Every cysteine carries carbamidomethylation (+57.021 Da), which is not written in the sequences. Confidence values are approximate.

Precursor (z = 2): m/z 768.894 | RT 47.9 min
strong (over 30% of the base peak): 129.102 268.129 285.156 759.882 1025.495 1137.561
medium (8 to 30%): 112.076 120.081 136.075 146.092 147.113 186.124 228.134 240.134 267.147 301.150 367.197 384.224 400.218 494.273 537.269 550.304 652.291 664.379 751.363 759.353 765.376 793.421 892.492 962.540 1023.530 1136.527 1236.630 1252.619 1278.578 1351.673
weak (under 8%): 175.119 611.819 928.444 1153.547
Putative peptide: GKDVNMVEFAVATR [99%]
Formula: C66H109N19O21S; Calculated mass: 1535.7766 Da; Share of listed intensity explained: 32%; Backbone bonds with an ion: 8 of 13; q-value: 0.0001; Protein: Matrix remodeling-associated protein 8 (Mxra8, Q9DBV4); Position in protein: 382-395; Organism: Mus musculus
Identified fragments: y1 at 175.12, y6 at 664.38, y7 at 793.42, y8 at 892.49, y9 at 1023.53, y10 at 1137.56, y11 at 1236.63, y12 at 1351.67, b2 at 186.12, b3 at 301.15, b4 at 400.22, prec-H2O(2+) at 759.88, imm. F at 120.08

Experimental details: Taxon: Mus musculus. The sample: material: primary myoblasts; genotype: floxed control (Tnf flox); time: 2 days differentiation; extract: cytoplasmic protein fraction. Enzyme used for proteolysis: trypsin. The peptide ions were fragmented by HCD; the mass spectrometer was Orbitrap Exploris 480.